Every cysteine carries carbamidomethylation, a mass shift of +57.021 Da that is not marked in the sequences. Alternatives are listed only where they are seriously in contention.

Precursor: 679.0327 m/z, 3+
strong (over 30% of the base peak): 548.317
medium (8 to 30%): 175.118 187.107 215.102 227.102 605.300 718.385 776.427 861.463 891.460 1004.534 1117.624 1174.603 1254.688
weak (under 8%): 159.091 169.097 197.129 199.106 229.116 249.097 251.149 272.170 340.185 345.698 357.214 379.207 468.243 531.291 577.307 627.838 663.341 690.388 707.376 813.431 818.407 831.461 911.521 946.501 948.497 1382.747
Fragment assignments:
175.118 → y1 +R
548.317 → y4 +PYL
663.341 → y5 +D
776.427 → y6 +L
891.460 → y7 +D
1004.534 → y8 +L
1117.624 → y9 +L
1254.688 → y10 +H
627.838 → y10^2
1382.747 → y11 +Q
861.463 → y14^2 +PEI
215.102 → b2 +VD
531.291 → y4-NH3
187.107 → a2
197.129 → internal VP
199.106 → internal PE-CO
227.102 → internal PE
229.116 → internal LD
251.149 → internal HL
340.185 → internal PEI
379.207 → internal IQH
468.243 → internal PEIQ
605.300 → internal PEIQH
718.385 → internal PEIQHL
Candidate: VDVPEIQHLLDLDPYLR, probability 99%
Modifications: none
Formula: C93H147N23O28
Share of listed intensity explained: 85%
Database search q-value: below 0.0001
Species: Mytilus edulis
Measured neutral mass: 2034.076 Da
Order taken from the database: V1-D2, P4-I6, P14-L16

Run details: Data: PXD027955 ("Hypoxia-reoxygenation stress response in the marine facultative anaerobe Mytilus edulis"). The sample originates from Mytilus edulis. The digesting enzyme was trypsin. Acquisition instrument: Q Exactive.